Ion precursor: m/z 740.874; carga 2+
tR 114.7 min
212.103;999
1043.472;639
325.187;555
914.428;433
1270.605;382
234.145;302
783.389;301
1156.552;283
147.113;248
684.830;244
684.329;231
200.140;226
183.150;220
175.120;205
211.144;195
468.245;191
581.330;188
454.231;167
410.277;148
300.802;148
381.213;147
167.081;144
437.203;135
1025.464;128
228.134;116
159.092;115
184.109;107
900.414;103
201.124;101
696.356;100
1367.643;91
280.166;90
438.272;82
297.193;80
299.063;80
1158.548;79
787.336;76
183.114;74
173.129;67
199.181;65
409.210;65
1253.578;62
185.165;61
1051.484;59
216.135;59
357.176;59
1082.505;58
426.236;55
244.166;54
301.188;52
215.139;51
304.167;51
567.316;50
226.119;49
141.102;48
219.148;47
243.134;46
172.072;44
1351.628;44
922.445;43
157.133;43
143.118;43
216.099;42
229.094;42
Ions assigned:
147.113 y1
173.129 LS-CO internal
183.114 LS-H2O internal
183.150 a2
184.109 PN-CO internal
200.140 NI-CO internal
201.124 LS internal
211.144 b2
212.103 PN internal
215.139 IE-CO internal
216.135 y2-H2O
228.134 NI internal
234.145 y2
243.134 IE internal
297.193 a3
325.187 b3
357.176 NIE internal
381.213 y3
410.277 a4
438.272 b4
454.231 PNIE internal
468.245 y4
567.316 b5
581.330 y5
684.329 y12^2
684.830 y12^2 isotope
696.356 y6
783.389 y7
900.414 b8
914.428 y8
1025.464 y9-H2O
1043.472 y9
1156.552 y10
1253.578 y11-NH3
1270.605 y11
1367.643 y12
Rank 1: IPNIEMSDLSFSK (secure, 99%)
Explained intensity: 79% | From protein: Beta-2-microglobulin (B2m, P07151) | Location: 66-78 | Observed mass: 1479.733 Da

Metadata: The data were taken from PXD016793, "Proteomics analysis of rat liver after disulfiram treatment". Taxonomy: Rattus norvegicus. Sample conditions: strain: Sprague-Dawley; material: liver; treatment: disulfiram; dose: 100 mg/kg body weight; medium: standard diet; time: 12 weeks. The sample was digested using trypsin. Instrument used: Q Exactive. Fragmentation used: HCD.